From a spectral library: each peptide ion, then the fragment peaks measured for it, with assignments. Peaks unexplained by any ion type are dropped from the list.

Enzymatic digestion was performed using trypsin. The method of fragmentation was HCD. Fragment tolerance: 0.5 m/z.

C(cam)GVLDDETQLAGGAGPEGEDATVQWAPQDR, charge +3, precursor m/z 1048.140
175.1 21% [y1]
289.1 9% [a3]
317.1 22% [b3]
430.1 5% [b4]
497.3 5% [y4-H2O]
498.2 17% [y4-NH3]
515.3 100% [y4]
516.2 17% [y4 M+1]
528.2 13% [b5-NH3]
545.1 8% [b5]
569.2 6% [y5-NH3]
586.3 59% [y5]
587.2 17% [y5 M+1]
660.3 6% [b6]
708.3 5% [y12++]
772.4 45% [y6]
789.3 9% [b7]
872.3 6% [b8-H2O]
883.5 8% [y7-NH3]
884.3 5% [y7-NH3 M+1]
890.3 7% [b8]
900.4 44% [y7]
901.4 21% [y7 M+1]
999.5 30% [y8]
1018.4 15% [b9]
1100.5 26% [y9]
1101.5 7% [y9 M+1]
1131.4 10% [b10]
1132.5 6% [b10 M+1]
1171.5 14% [y10]
1202.5 5% [b11]
1286.6 18% [y11]
1287.5 5% [y11 M+1]
1415.6 6% [y12]
1472.7 9% [y13]
How sure: 99%